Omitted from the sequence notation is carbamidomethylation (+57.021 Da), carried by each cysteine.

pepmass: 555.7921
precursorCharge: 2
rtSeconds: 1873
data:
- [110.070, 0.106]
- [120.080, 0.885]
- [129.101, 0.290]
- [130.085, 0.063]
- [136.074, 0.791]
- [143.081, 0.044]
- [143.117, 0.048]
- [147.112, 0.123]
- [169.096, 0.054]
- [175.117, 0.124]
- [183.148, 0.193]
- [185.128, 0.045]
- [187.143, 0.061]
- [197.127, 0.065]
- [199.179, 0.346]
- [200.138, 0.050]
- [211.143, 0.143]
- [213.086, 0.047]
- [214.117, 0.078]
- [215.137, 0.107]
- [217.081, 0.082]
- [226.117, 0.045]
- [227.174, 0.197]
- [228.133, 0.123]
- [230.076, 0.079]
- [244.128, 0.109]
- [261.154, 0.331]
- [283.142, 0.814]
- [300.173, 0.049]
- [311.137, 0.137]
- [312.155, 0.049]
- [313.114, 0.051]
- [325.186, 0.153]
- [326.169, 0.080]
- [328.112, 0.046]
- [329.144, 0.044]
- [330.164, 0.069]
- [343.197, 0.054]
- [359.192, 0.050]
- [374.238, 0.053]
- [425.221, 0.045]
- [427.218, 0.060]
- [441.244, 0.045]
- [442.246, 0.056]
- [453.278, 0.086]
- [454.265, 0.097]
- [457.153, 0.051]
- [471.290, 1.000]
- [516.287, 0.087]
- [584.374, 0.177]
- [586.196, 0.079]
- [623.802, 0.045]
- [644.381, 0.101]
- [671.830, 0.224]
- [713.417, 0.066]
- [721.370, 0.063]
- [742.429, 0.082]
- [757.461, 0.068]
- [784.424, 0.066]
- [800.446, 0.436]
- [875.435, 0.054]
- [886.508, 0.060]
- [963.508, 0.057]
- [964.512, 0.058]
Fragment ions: y1 (147.11); y2 (261.15); y3 (374.24); y4 (471.29); y5 (584.37); y6 (713.42); y7 (800.45); y8 (963.51); b2 (311.14); y1-18 (129.10); y1-17 (130.09); y2-17 (244.13); y4-18 (453.28); y4-17 (454.27); a2 (283.14); internal-IP-28 (183.15); internal-LN-28 (200.14); internal-IP (211.14); internal-SE (217.08); internal-LN (228.13); internal-SEI-18 (312.16); internal-PLN (325.19); internal-SEI (330.16); internal-SEIP (427.22); immonium F (120.08); immonium Y (136.07); y8 isotope (964.51)
Top candidate: FYSEIPLNK
Probability: 99%
Modifications: none
Formula: C53H79N11O15
Bond coverage: 8 of 8
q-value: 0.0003
Taxon: Flavobacterium johnsoniae
Probable co-eluting peptide: LIVPDDEEIKINNR/3 at m/z 556.63, with y1 (175.12); b2 (227.17); y4 (516.29); y5 (644.38); y6 (757.46); y7 (886.51)

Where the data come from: The specimen is from Flavobacterium johnsoniae UW101. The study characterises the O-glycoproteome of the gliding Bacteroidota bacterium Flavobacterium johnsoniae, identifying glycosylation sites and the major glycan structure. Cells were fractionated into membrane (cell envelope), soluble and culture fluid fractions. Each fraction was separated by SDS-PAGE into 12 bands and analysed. Sample details: strain: UW101; material: soluble fraction; extract: SDS-PAGE gel bands, trypsin digest. The proteins had been digested by trypsin. Acquired on Orbitrap Fusion Lumos.